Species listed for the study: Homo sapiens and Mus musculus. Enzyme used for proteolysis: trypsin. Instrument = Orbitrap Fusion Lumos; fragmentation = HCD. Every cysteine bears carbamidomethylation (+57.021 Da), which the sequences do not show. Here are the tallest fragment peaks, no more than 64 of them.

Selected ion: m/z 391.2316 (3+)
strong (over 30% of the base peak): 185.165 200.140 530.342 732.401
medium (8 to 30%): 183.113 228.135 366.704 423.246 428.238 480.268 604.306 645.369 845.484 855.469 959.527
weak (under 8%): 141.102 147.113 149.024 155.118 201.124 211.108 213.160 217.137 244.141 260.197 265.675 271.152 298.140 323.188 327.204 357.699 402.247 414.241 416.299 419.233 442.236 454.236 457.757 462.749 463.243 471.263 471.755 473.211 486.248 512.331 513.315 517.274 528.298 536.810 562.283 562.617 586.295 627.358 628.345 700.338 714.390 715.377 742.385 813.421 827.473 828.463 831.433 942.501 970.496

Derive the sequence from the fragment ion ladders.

Precursor record: m/z 391.2316 | charge 3+ | neutral mass 1170.673 Da.

Here is the y series, read from the C-terminus and starting from water plus a proton (19.018):
y1 147.113: +128.095 = K
y2 260.197: +113.084 = L/I
y3 416.299: +156.102 = R
y4 530.342: +114.043 = N
y5 645.369: +115.027 = D
y6 732.401: +87.032 = S
y7 845.484: +113.083 = L/I
y8 959.527: +114.043 = N
From the end of the y ladder to the whole peptide (MH+): 212.15 = a gap that may be L/I + V (this step gives no order)

The b series is read from the N-terminus and starts from a proton (1.007):
b2 213.160: +212.153 = a gap that may be L/I + V (this step gives no order)
b3 327.204: +114.044 = N

That gives (212.153 Da)NLSDNRLK; these steps do not settle the rest. L = Leu or Ile.

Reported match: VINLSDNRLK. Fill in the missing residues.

The gap of 212.153 is VI, calculated 212.152.
Whole peptide: calculated 1170.672 Da, measured 1170.673.

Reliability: probable, 85%
Other possibilities: VLNLSDNRLK (outside chance, 10%)
Annotation for the first candidate: 147.113 y1, 183.113 int LS-H2O, 185.165 a2, 200.140 y3-NH3²⁺, 201.124 int LS, 213.160 b2, 228.135 int IN, 260.197 y2, 265.675 y4²⁺, 271.152 int NR, 323.188 y5²⁺, 327.204 b3, 357.699 y6-H2O²⁺, 366.704 y6²⁺, 414.241 y7-H2O²⁺, 416.299 y3, 423.246 y7²⁺, 471.263 y8-H2O²⁺, 471.755 y8-NH3²⁺, 473.211 int SDNR, 480.268 y8²⁺, 512.331 y4-H2O, 513.315 y4-NH3, 528.298 y9-NH3²⁺, 530.342 y4, 536.810 y9²⁺, 627.358 y5-H2O, 628.345 y5-NH3, 645.369 y5, 714.390 y6-H2O, 715.377 y6-NH3, 732.401 y6, 827.473 y7-H2O, 828.463 y7-NH3, 845.484 y7, 942.501 y8-NH3, 959.527 y8